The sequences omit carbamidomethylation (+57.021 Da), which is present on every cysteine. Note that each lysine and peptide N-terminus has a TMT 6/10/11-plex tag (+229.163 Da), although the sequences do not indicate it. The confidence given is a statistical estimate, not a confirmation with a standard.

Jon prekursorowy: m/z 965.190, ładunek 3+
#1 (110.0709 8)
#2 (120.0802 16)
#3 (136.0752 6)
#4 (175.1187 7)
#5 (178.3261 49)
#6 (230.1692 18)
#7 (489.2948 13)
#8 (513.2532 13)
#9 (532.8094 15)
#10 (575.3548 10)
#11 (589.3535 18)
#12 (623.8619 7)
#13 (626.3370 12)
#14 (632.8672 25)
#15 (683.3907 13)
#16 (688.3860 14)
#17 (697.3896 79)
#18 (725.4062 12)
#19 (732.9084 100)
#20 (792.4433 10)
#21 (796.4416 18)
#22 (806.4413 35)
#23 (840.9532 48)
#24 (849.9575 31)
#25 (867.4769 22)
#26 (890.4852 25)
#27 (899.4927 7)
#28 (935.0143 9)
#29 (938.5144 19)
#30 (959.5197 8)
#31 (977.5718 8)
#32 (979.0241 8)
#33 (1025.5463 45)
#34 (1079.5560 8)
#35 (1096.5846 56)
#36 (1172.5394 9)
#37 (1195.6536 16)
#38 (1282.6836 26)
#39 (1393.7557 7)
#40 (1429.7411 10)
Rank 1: KNFESLSEAFSVASAAAVLSHNR - very high, 99%
PTMs: only the fixed ones; Elemental formula: C122[13C]8H207N33[15N]2O39; Calculated mass: 2892.5500 Da; Bond coverage: 17 of 22; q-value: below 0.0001; Neutral mass: 2892.548 Da; Order not fixed by the main ion series: K1-E4, S20-N22
Matched peaks: 732.9084: b9²⁺ | 697.3896: b8²⁺ | 1096.5846: y11 | 840.9532: b11-H2O²⁺ | 1025.5463: y10 | 806.4413: b10²⁺ | 849.9575: b11²⁺ | 1282.6836: y13 | 890.4852: b12-H2O²⁺ | 632.8672: b7²⁺ | 867.4769: y8 | 938.5144: y9 | 230.1692: tag ion | 796.4416: y7 | 589.3535: b6²⁺ | 120.0802: imm F | 1195.6536: y12 | 532.8094: b5²⁺ | 688.3860: b8-H2O²⁺ | 513.2532: y4 | 489.2948: b4²⁺ | 626.3370: y5 | 725.4062: y6 | 1429.7411: y14 | 935.0143: b13²⁺ | 959.5197: precursor-NH3³⁺ | 1079.5560: y11-NH3 | 977.5718: b4 | 110.0709: imm H | 899.4927: b12²⁺ | 175.1187: y1 | 623.8619: b7-H2O²⁺

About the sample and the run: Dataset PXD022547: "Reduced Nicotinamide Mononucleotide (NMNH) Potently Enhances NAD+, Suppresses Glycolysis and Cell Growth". The sample originates from Homo sapiens. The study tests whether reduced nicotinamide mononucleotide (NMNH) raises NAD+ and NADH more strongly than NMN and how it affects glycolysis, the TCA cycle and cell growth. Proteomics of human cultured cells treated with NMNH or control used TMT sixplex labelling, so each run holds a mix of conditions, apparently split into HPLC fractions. Recorded for this sample: material: cultured cells. Digestion enzyme: trypsin. Acquired on Orbitrap Fusion Lumos with HCD.